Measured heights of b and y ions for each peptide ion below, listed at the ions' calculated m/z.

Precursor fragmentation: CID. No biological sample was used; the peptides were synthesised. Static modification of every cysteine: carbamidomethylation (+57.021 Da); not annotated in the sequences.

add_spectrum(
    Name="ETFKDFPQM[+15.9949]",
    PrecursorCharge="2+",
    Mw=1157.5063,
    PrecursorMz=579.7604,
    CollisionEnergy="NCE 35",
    m_z=[391.165, 391.181, 768.356, 538.233, 993.468, 928.423, 653.260, 781.355, 294.112, 464.715, 621.288, 166.053, 231.098, 506.261, 865.409, 515.239, 433.208, 378.166, 1029.471, 311.148],
    int=[100, 100, 19, 11, 9, 7, 6, 6, 5, 3, 3, 3, 2, 2, 1, 1, 1, 1, 1, 1],
    ion=["y(3)", "y(6)^2", "b(6)", "y(4)", "b(8)", "y(7)", "y(5)", "y(6)", "y(2)", "y(7)^2", "b(5)", "y(1)", "b(2)", "b(4)", "b(7)", "y(8)^2", "b(7)^2", "b(3)", "y(8)", "b(5)^2"]
)

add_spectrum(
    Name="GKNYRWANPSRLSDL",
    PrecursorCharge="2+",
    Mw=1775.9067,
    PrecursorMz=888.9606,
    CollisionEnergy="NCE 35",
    m_z=[823.413, 787.431, 990.490, 739.381, 1158.590, 665.842, 722.384, 805.410, 972.511, 619.331, 796.402, 876.448, 860.450, 765.900, 901.474, 603.346, 1174.575, 690.378, 1087.543, 1314.691, 544.275, 463.230, 447.245, 394.219, 1330.676, 1443.760, 300.167, 451.241, 334.161, 1591.798, 1530.792],
    int=[100, 12, 8, 6, 6, 5, 4, 3, 3, 3, 3, 2, 2, 1, 1, 1, 1, 1, 1, 1, 1, 1, 1, 1, 1, 1, 1, 1, 1, 1, 1],
    ion=["b(14)^2", "y(7)", "b(8)", "y(12)^2", "y(10)", "b(11)^2", "b(12)^2", "b(6)", "y(9)", "b(5)", "y(13)^2", "b(7)", "y(14)^2", "b(13)^2", "y(8)", "y(5)", "b(10)", "y(6)", "b(9)", "y(11)", "b(9)^2", "b(4)", "y(4)", "y(7)^2", "b(11)", "b(12)", "b(3)", "y(8)^2", "y(3)", "y(13)", "b(13)"]
)

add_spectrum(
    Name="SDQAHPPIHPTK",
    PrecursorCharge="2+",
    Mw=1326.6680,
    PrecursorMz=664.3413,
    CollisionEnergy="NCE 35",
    m_z=[789.462, 539.221, 983.469, 846.410, 591.289, 345.213, 595.356, 563.312, 692.409, 636.274, 926.521, 482.272, 997.558, 423.709, 402.162, 499.283, 492.238, 1125.616, 248.160],
    int=[100, 61, 38, 19, 19, 15, 14, 11, 9, 8, 6, 4, 3, 2, 2, 1, 1, 1, 1],
    ion=["y(7)", "b(5)", "b(9)", "b(8)", "b(11)^2", "y(3)", "y(5)", "y(10)^2", "y(6)", "b(6)", "y(8)", "y(4)", "y(9)", "b(8)^2", "b(4)", "y(9)^2", "b(9)^2", "y(10)", "y(2)"]
)

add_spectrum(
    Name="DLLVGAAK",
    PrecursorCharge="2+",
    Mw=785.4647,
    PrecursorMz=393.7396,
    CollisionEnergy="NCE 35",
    m_z=[558.361, 445.277, 229.118, 342.202, 346.208, 441.271, 279.684, 218.150, 336.226, 640.366, 289.187, 569.329, 498.292, 147.113, 223.142, 671.445, 173.608],
    int=[100, 64, 59, 35, 29, 15, 2, 2, 1, 1, 1, 1, 1, 1, 1, 1, 1],
    ion=["y(6)", "y(5)", "b(2)", "b(3)", "y(4)", "b(4)", "y(6)^2", "y(2)", "y(7)^2", "b(7)", "y(3)", "b(6)", "b(5)", "y(1)", "y(5)^2", "y(7)", "y(4)^2"]
)

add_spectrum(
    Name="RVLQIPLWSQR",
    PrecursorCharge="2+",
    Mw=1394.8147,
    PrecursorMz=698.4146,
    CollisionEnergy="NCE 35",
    m_z=[610.404, 786.426, 689.373, 820.540, 1006.620, 1239.721, 1221.710, 1140.652, 497.319, 611.359, 899.510, 1093.652, 1027.568, 576.289, 390.210, 369.261, 303.178, 503.813, 707.456, 256.177, 393.716, 354.232, 620.364, 547.329, 514.288, 450.259, 305.705, 345.190],
    int=[100, 96, 74, 56, 56, 50, 48, 40, 32, 29, 27, 21, 17, 12, 9, 8, 6, 6, 3, 3, 2, 2, 2, 1, 1, 1, 1, 1],
    ion=["b(5)", "y(6)", "y(5)", "b(7)", "b(8)", "y(10)", "b(10)", "y(9)", "b(4)", "b(10)^2", "y(7)", "b(9)", "y(8)", "y(4)", "y(3)", "b(3)", "y(2)", "b(8)^2", "b(6)", "b(2)", "y(6)^2", "b(6)^2", "y(10)^2", "b(9)^2", "y(8)^2", "y(7)^2", "b(5)^2", "y(5)^2"]
)

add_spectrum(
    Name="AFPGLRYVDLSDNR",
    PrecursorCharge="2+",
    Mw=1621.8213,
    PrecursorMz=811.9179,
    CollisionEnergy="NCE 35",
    m_z=[1019.531, 604.305, 1334.674, 289.162, 702.865, 981.464, 719.332, 1132.615, 642.372, 904.504, 1448.717, 491.221, 491.235, 776.399, 1219.647, 818.400, 569.286, 404.189, 805.436, 667.841, 486.271, 610.327, 654.339, 625.828, 316.166, 1307.670, 1250.649, 1137.565, 1404.723, 724.862, 403.221, 510.269, 373.187],
    int=[100, 77, 71, 29, 7, 6, 4, 3, 3, 3, 3, 2, 2, 1, 1, 1, 1, 1, 1, 1, 1, 1, 1, 1, 1, 1, 1, 1, 1, 1, 1, 1, 1],
    ion=["b(9)", "y(5)", "b(12)", "y(2)", "y(12)^2", "y(8)", "y(6)", "b(10)", "b(6)", "b(8)", "b(13)", "y(4)", "y(8)^2", "y(13)^2", "b(11)", "y(7)", "y(9)^2", "y(3)", "b(7)", "b(12)^2", "b(5)", "b(11)^2", "y(11)^2", "y(10)^2", "b(3)", "y(11)", "y(10)", "y(9)", "y(12)", "b(13)^2", "b(7)^2", "b(9)^2", "b(4)"]
)

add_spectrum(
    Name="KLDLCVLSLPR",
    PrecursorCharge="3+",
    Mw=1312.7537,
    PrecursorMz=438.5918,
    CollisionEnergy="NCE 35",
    m_z=[421.744, 472.288, 729.396, 272.172, 365.202, 630.328, 585.372, 293.190, 385.256, 465.260, 422.739, 315.668, 175.119, 470.297, 536.795, 593.337, 521.802, 570.328, 236.648, 357.213, 342.724, 235.652, 842.480, 479.281, 242.186, 684.440, 136.589, 844.471, 193.132, 179.110, 929.512],
    int=[100, 93, 39, 35, 29, 22, 22, 19, 17, 17, 10, 8, 7, 6, 6, 6, 6, 6, 6, 5, 5, 4, 3, 3, 2, 2, 1, 1, 1, 1, 1],
    ion=["b(7)^2", "y(4)", "b(6)", "y(2)", "b(6)^2", "b(5)", "y(5)", "y(5)^2", "y(3)", "b(8)^2", "y(7)^2", "b(5)^2", "y(1)", "b(4)", "y(9)^2", "y(10)^2", "b(9)^2", "b(10)^2", "y(4)^2", "b(3)", "y(6)^2", "b(4)^2", "b(7)", "y(8)^2", "b(2)", "y(6)", "y(2)^2", "y(7)", "y(3)^2", "b(3)^2", "b(8)"]
)

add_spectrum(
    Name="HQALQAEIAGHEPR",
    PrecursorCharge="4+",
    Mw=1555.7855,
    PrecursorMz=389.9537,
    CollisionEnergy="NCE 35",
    m_z=[490.251, 289.656, 454.733, 450.246, 554.281, 333.670, 337.162, 325.174, 298.151, 327.170, 369.856, 225.627, 578.305, 272.172, 201.111, 595.295, 446.238, 175.119, 649.342, 481.756, 266.125, 303.491, 269.640, 473.916, 407.551, 666.332, 401.214, 260.477, 429.214, 778.384, 510.267, 538.273, 199.103, 779.416, 180.096, 169.085, 461.565, 222.782, 646.341, 643.318, 389.696, 390.212, 710.371, 610.823],
    int=[100, 53, 42, 36, 26, 23, 23, 21, 19, 18, 18, 18, 18, 15, 14, 9, 8, 4, 4, 4, 4, 4, 3, 3, 3, 3, 3, 2, 1, 1, 1, 1, 1, 1, 1, 1, 1, 1, 1, 1, 1, 1, 1, 1],
    ion=["y(9)^2", "b(5)^2", "y(8)^2", "b(4)", "y(10)^2", "y(6)^2", "b(3)", "b(6)^2", "y(5)^2", "y(9)^3", "y(10)^3", "b(4)^2", "b(5)", "y(2)", "y(3)^2", "y(5)", "b(8)^2", "y(1)", "b(6)", "b(9)^2", "b(2)", "y(8)^3", "y(4)^2", "y(13)^3", "y(11)^3", "y(6)", "y(3)", "y(7)^3", "b(12)^3", "b(7)", "b(10)^2", "y(4)", "y(5)^3", "y(7)", "y(4)^3", "b(3)^2", "b(13)^3", "y(6)^3", "y(12)^2", "b(12)^2", "b(7)^2", "y(7)^2", "y(13)^2", "y(11)^2"]
)